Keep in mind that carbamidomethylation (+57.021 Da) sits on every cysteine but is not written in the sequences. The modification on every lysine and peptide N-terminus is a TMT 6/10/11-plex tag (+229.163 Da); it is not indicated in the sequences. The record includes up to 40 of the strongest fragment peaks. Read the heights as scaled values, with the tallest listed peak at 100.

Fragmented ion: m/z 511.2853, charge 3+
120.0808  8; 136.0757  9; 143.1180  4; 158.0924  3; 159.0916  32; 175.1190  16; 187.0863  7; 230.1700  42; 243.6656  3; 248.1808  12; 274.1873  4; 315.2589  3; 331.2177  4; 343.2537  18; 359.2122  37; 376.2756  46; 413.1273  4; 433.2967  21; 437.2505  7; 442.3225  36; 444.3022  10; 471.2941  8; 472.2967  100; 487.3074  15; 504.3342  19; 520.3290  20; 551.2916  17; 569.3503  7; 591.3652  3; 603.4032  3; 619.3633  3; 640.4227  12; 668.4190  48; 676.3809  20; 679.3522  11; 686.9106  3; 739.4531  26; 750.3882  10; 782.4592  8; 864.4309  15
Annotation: 175.1190 [y(1)] | 274.1873 [y(2)] | 437.2505 [y(3)] | 551.2916 [y(4)] | 679.3522 [y(5)] | 750.3882 [y(6)] | 864.4309 [y(7)] | 359.2122 [b(1)] | 472.2967 [b(2)] | 569.3503 [b(3)] | 668.4190 [b(4)] | 782.4592 [b(5)] | 158.0924 [y(1)-NH3] | 331.2177 [a(1)] | 444.3022 [a(2)] | 640.4227 [a(4)] | 136.0757 [Y immonium] | 230.1700 [whole tag]
Interpretation: ELPVNAQNYVR [very high]
Molecular formula: C65[13C]4H111N18[15N]O20 | Calculated monoisotopic mass: 1530.8357 Da | Mass error: -1.1 ppm | Bonds covered: 10 of 10 | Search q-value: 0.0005 | Protein: Adenylosuccinate synthetase isozyme 2 (ADSS2, P30520) | Location: 420-430 | Organism: Homo sapiens | Neutral mass: 1530.834 Da | Order taken from the database: none

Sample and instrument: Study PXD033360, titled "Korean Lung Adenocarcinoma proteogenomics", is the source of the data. The sample originates from Homo sapiens. Recorded for this sample: material: lung tissue; clinical group: never-smoker lung adenocarcinoma without EGFR or ALK alteration; extract: tryptic peptides, high-pH reversed-phase fraction, global proteome; fraction: 12. Peptides were produced with trypsin as the protease. Note that the data were acquired on Q Exactive with HCD fragmentation.